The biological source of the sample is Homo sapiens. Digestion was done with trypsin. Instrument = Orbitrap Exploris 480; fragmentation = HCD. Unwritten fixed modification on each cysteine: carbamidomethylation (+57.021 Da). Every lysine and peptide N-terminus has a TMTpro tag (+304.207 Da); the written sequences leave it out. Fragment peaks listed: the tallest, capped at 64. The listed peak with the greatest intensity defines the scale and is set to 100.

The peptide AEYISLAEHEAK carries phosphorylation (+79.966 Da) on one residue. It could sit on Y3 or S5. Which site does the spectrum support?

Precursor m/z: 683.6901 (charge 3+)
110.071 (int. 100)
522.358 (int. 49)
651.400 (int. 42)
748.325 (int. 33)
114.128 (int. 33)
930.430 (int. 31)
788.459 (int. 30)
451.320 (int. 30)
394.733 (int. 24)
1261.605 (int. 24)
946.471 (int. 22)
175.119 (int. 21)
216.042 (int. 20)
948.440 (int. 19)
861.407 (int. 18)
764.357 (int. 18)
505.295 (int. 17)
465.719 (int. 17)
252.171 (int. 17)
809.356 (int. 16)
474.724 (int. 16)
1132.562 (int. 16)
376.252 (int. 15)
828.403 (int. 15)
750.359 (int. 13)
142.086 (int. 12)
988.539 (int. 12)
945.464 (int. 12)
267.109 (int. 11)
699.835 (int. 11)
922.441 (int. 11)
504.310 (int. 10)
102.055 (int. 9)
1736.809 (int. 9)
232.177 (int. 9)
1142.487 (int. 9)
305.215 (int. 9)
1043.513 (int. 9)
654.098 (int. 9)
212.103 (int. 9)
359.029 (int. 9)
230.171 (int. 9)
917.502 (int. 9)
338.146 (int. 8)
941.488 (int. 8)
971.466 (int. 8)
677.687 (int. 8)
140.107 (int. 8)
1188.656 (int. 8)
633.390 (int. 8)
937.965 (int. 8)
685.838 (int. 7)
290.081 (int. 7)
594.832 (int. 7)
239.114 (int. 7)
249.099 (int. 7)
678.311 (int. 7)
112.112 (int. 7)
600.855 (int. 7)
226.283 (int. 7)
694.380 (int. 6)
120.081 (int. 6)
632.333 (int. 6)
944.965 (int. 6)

Y3 is the site: AEY[+79.9663]ISLAEHEAK. The signal assigned to b3 at 748.325, b4 at 861.407 and y8 at 1188.656 is compatible with Y3 and not with S5.

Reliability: near certain
Annotation: 102.055 (immonium E), 110.071 (immonium H), 216.042 (immonium Y(ph)), 239.114 (int(EH-CO)), 249.099 (int(EH-H2O)), 267.109 (int(EH)), 305.215 (cleaved tag), 338.146 (int(AEH)), 376.252 (b1), 394.733 (y4 2+), 451.320 (y1), 505.295 (b2), 522.358 (y2), 594.832 (y8 2+), 633.390 (y3-H2O), 651.400 (y3), 677.687 (precursor-H2O 3+), 699.835 (b9 2+), 748.325 (b3), 764.357 (b10 2+), 788.459 (y4), 828.403 (y11-H2O 2+), 861.407 (b4), 917.502 (y5), 930.430 (b5-H2O), 948.440 (b5), 988.539 (y6), 1043.513 (b6-H2O), 1132.562 (b7), 1188.656 (y8), 1261.605 (b8)